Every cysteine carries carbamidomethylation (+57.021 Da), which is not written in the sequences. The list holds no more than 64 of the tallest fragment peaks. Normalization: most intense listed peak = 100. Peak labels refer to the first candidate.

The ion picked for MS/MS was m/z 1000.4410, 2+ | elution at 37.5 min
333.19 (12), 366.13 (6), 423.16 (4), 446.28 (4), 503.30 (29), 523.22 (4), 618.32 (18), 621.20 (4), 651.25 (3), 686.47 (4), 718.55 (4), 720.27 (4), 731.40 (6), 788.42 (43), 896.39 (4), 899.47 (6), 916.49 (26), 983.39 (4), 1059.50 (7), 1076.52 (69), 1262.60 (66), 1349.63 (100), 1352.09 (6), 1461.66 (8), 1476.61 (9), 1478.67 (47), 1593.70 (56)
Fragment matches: y12 = 1349.63; y10 = 1076.52; y11 = 1262.60; y14 = 1593.70; y13 = 1478.67; y8 = 788.42; y5 = 503.30; y9 = 916.49; y6 = 618.32; y3 = 333.19; y13-NH3 = 1461.66; y10-NH3 = 1059.50; internal SYD = 366.13; y7 = 731.40
Rank 1: VGSYDESWCQGLDGLASR
Confidence: 90%
Theoretical neutral mass: 1998.8742 Da
Precursor error: -3.4 ppm
Explained intensity: 89%
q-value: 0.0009
Precursor neutral mass: 1998.867 Da

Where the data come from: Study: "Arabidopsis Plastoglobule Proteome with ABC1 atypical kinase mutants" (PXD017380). The origin of the sample is Arabidopsis thaliana. Protein digestion was performed with trypsin. MS/MS acquired on Q Exactive.